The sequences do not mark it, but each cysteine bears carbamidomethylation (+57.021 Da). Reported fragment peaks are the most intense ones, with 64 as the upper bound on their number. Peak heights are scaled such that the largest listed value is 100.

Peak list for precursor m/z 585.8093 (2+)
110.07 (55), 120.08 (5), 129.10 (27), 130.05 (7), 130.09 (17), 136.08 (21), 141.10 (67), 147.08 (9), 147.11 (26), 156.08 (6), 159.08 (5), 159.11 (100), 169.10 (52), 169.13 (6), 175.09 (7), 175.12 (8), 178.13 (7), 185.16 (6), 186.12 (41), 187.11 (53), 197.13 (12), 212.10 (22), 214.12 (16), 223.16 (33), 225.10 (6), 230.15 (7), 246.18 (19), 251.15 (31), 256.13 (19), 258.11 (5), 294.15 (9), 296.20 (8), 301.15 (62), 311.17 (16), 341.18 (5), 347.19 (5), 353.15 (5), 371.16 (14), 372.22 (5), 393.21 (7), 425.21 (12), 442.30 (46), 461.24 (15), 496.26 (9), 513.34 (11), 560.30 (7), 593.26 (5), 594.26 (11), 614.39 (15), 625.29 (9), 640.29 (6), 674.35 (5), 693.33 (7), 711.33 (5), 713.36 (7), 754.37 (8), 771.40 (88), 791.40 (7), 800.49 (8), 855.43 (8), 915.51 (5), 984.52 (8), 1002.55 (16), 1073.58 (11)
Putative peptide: SVNVPNVNAEK
Reliability: 0.99
Monoisotopic mass: 1169.6041 Da; Mass error: -0.0 ppm; Share of listed intensity explained: 45%; Cleavages seen: 8 of 10; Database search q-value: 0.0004; Source protein: MATH and LRR domain-containing protein PFE0570w (LOC118262080, A0A9R0F0W3); Location: 863-873
Annotated peaks: 147.11: y1; 347.19: y3; 461.24: y4; 560.30: y5; 674.35: y6; 771.40: y7; 984.52: y9; 187.11: b2; 301.15: b3; 129.10: y1-H2O; 130.09: y1-NH3; 754.37: y7-NH3; 169.10: b2-H2O; 159.11: a2; 311.17: internal NVP; 425.21: internal NVPN; 496.26: internal PNVNA; 625.29: internal PNVNAE

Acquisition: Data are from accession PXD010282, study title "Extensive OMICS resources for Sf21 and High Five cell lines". The study covers Spodoptera frugiperda and Trichoplusia ni. The sample: strain: Sf21; material: cells; extract: tryptic peptides, high pH reversed-phase prefractionated; method: MaxQuant Andromeda peak list, HCD FTMS. The proteins had been digested by trypsin. The software merged each recognised isotope cluster into one peak at charge 1.